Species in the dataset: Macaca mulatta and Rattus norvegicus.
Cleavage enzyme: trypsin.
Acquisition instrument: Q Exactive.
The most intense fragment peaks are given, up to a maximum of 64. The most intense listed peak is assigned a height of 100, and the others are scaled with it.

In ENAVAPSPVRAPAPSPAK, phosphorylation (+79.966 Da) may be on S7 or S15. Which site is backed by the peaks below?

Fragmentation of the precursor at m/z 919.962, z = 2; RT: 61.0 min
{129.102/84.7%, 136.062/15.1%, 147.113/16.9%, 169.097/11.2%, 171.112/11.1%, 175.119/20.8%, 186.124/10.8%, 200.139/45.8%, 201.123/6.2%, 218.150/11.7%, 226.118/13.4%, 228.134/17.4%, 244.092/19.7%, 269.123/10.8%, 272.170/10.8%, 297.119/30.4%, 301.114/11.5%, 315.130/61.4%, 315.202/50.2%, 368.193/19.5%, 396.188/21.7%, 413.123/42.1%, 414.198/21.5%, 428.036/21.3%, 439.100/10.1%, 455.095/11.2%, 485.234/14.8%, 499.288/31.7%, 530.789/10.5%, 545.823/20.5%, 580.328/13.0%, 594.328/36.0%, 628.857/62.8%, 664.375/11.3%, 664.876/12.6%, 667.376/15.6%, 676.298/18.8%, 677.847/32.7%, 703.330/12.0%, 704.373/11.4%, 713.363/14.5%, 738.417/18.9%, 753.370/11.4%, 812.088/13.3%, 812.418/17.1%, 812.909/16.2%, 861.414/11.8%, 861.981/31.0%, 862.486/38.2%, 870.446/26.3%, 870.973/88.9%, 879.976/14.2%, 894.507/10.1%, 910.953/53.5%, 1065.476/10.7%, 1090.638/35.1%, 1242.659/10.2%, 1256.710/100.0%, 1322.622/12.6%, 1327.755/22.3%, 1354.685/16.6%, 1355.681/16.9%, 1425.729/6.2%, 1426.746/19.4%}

Placement on S7 fits y5 at 499.288, y11(2+) at 545.823 and y11 at 1090.638; placement on S15 does not. The peptide is ENAVAPS[Phospho]PVRAPAPSPAK, with the modification on S7.

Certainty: 99%
Ions assigned:
y13-H3PO4	1256.71
parent-H3PO4(2+)	870.97
y1-H2O	129.10
y13-H3PO4(2+)	628.86
b3	315.13
parent-H2O(2+)	910.95
y3	315.20
y2-H2O	200.14
y11	1090.64
y13(2+)	677.85
y5	499.29
b3-H2O	297.12
y14-H3PO4	1327.76
b4-H2O	396.19
b4	414.20
y11(2+)	545.82
b2	244.09
b15-H3PO4	1426.75
y8	738.42
y13 M+1	1355.68
y1	147.11
y13	1354.69
y7	667.38
b5	485.23
y14(2+)	713.36
y12-H3PO4(2+)	580.33
b13-H2O	1322.62
y14-H3PO4(2+) M+1	664.88
y2	218.15
y14-H3PO4(2+)	664.38
internal-AP	169.10
internal-AV	171.11
b13-H3PO4	1242.66
y9	894.51
y2-NH3	201.12
y14	1425.73